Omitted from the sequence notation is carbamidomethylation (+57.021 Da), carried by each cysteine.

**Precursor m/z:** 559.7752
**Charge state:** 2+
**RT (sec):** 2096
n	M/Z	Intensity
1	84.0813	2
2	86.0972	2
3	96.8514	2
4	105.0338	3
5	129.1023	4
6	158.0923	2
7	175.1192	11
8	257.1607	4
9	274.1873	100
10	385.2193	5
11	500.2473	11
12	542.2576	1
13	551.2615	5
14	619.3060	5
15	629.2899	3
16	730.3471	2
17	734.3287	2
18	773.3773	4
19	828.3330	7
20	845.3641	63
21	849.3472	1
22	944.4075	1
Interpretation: RLDDETDVR
Confidence: confident
Could also be: -
Chemical formula: C44H75N15O19 | Precursor mass error: -0.5 ppm | Bonds covered: 5 of 8 | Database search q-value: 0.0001 | Order not fixed by the main ion series: R1-D3, T6-D7
Peaks accounted for: immonium L/I (86.0972), y1-NH3 (158.0923), y1 (175.1192), y2-NH3 (257.1607), y2 (274.1873), b3 (385.2193), b4 (500.2473), precursor-NH3²⁺ (551.2615), y5 (619.3060), b5 (629.2899), y6 (734.3287), b7-NH3 (828.3330), b7 (845.3641)

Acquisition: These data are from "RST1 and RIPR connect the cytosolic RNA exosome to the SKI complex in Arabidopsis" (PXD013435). Taxon: Arabidopsis thaliana. The sample: strain: Col-0; material: flower buds. Enzyme used for proteolysis: trypsin. The measurements were made on Q Exactive.